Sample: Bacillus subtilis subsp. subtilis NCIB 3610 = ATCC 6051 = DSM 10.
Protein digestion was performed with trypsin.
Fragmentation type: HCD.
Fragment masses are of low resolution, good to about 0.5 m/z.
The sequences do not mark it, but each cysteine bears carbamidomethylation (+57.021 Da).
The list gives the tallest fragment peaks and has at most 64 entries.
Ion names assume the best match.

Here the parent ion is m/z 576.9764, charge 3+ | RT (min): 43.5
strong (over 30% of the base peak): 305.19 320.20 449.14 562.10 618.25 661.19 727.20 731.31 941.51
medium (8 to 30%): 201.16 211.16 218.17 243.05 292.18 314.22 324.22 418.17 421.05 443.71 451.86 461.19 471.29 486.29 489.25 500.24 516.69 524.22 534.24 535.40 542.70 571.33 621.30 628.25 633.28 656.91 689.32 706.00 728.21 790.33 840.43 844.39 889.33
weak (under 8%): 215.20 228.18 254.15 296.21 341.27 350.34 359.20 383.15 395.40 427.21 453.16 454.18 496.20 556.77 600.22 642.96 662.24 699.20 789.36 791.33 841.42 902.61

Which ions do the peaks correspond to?
201.16: a2 or y2-NH3, 211.16: b2-H2O, 218.17: y2, 461.19: y5, 500.24: b4, 571.33: p-H2O^3+, 628.25: b5, 689.32: y7, 727.20: b6, 728.21: b6 iso1, 790.33: y8, 791.33: y8 iso1, 840.43: b7, 841.42: b7 iso1, 889.33: y9

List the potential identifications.
DLRDQVIVTIDGADAK
Posterior probability: 99%
Lower-ranked matches: n/a

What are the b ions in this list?
b4, b5, b6 and b7.

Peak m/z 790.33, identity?
The signal at m/z 790.33 corresponds to y8, namely the last 8 residues (TIDGADAK), charge 1+.

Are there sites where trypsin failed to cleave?
1: after R3.

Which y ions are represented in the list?
y2, y5, y7, y8 and y9.